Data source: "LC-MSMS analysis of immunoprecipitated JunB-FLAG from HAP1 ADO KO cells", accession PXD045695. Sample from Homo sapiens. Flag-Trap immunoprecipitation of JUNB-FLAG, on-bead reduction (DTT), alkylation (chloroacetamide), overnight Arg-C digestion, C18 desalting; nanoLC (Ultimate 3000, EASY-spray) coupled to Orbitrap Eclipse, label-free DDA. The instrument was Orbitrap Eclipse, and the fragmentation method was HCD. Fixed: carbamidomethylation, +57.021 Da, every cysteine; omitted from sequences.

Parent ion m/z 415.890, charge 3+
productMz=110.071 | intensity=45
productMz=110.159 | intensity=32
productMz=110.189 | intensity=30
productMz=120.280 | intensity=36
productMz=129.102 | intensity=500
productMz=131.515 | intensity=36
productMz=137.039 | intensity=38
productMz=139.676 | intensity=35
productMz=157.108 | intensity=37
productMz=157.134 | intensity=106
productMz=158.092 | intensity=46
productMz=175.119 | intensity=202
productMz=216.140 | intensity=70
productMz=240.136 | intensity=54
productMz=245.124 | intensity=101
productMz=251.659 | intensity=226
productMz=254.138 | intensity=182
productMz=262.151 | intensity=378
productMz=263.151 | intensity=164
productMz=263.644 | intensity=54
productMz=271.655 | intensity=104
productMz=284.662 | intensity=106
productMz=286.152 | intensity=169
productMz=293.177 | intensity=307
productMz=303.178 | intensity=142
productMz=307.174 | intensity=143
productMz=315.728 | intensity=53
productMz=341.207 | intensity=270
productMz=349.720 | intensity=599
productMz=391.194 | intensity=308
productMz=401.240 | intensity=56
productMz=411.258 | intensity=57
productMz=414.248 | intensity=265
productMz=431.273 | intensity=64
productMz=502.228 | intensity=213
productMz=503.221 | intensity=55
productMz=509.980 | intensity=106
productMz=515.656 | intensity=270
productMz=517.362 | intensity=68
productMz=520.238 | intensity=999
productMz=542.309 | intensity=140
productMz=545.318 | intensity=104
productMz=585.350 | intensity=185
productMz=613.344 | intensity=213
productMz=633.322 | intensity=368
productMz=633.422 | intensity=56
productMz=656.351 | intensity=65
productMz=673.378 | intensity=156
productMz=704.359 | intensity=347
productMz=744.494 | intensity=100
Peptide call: REKQAIEESR (99%)
PTMs: none; Monoisotopic mass: 1244.6473 Da; Share of listed intensity explained: 50%; Bond coverage: 8 of 9; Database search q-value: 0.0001; From protein: OTU domain-containing protein 4 (OTUD4, Q01804); Location: 448-457; Neutral mass: 1244.648 Da
Peak labels: y4 = 520.238; y2 = 262.151; y5 = 633.322; y6 = 704.359; y3 = 391.194; b3 = 414.248; y4-18 = 502.228; b5 = 613.344; y1 = 175.119; a5 = 585.350; b2 = 286.152; b5(2+) = 307.174; b4 = 542.309; b4(2+) = 271.655; y2-17 = 245.124; y1-17 = 158.092; y1-18 = 157.108